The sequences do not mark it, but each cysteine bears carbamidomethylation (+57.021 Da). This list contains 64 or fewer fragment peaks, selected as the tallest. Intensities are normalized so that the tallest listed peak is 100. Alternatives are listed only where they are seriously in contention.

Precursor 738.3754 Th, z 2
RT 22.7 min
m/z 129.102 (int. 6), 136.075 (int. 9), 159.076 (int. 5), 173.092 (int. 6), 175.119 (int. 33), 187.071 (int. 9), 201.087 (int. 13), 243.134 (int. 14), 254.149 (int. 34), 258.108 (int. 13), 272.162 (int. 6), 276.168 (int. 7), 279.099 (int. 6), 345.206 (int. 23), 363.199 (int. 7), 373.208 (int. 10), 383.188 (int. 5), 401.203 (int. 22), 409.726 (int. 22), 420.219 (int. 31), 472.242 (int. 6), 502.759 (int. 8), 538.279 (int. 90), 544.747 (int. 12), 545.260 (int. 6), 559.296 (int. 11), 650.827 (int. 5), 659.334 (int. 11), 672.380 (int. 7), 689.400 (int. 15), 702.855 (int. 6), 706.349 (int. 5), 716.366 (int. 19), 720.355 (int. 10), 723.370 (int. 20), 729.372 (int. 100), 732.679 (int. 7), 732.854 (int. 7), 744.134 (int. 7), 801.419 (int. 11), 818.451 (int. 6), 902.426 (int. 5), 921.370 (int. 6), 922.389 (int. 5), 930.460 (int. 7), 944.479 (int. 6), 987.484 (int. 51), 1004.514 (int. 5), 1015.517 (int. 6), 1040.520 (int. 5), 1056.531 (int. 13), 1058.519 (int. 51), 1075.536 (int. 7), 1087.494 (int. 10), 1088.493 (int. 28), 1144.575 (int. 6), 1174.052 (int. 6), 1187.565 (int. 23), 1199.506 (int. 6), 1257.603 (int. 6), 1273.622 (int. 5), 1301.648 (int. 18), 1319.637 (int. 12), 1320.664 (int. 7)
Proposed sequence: ASLEAGEELRGSTR (confidence 0.99)
Theoretical neutral mass: 1474.7376 Da
Precursor error: -0.9 ppm
Bonds covered: 11 of 13
Fragment assignments: [(159.076, "b2"), (173.092, "internal EA-CO"), (175.119, "y1"), (187.071, "internal GE"), (201.087, "internal EA"), (243.134, "internal LE"), (254.149, "b3-H2O"), (258.108, "internal EAG"), (272.162, "b3"), (276.168, "y2"), (363.199, "y3"), (373.208, "a4"), (383.188, "b4-H2O"), (401.203, "b4"), (409.726, "y7++"), (420.219, "y4"), (472.242, "b5"), (502.759, "y9++"), (538.279, "y10++"), (559.296, "y5-NH3"), (650.827, "y12-NH3++"), (659.334, "y12++"), (672.380, "y6-NH3"), (689.400, "y6"), (702.855, "y13++"), (729.372, "parent-H2O++"), (801.419, "y7-NH3"), (818.451, "y7"), (930.460, "y8-NH3"), (987.484, "y9-NH3"), (1004.514, "y9"), (1056.531, "b10"), (1058.519, "y10-NH3"), (1075.536, "y10"), (1187.565, "y11-NH3"), (1301.648, "b13")]

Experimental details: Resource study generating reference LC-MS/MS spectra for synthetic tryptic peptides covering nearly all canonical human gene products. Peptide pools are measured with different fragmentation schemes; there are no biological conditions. Conditions of this sample: run type: standard. How were the ions fragmented? By HCD. Material: synthetic peptides.